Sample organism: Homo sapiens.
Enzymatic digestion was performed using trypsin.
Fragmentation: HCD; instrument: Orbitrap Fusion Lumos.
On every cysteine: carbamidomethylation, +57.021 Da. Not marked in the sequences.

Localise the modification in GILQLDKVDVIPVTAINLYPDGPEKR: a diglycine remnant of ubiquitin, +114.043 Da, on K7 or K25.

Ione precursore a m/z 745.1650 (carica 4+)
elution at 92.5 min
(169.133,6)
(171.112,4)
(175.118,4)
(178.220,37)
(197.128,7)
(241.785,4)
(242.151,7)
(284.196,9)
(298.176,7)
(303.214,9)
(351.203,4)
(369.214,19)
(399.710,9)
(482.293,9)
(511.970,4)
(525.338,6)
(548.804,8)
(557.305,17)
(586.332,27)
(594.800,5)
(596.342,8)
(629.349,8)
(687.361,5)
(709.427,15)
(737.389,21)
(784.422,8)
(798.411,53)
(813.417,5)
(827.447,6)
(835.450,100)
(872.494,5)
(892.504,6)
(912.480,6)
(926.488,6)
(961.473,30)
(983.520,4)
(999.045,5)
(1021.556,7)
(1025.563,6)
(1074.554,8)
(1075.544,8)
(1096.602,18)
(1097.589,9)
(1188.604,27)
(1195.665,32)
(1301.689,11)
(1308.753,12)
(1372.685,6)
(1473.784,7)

Site = K7; peptide = GILQLDK(+114.04)VDVIPVTAINLYPDGPEKR. Judged by y7 at 798.411, y15^2 at 835.450 and b10 at 1195.665, the fit is to K7 and not to K25.

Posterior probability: 99%
Matched peaks: PV-CO internal 169.133; b2 171.112; y1 175.118; PV internal 197.128; LQ internal 242.151; b3 284.196; PVT internal 298.176; y2 303.214; PVTA internal 369.214; y7^2 399.710; b5 525.338; b9^2 548.804; y15^3 557.305; y5 586.332; y10^2 594.800; PVTAIN internal 596.342; y13^2 737.389; y7 798.411; y15^2 835.450; y8 961.473; y18^2 999.045; y9 1074.554; b9 1096.602; y10 1188.604; b10 1195.665; y11 1301.689; b11 1308.753; y13 1473.784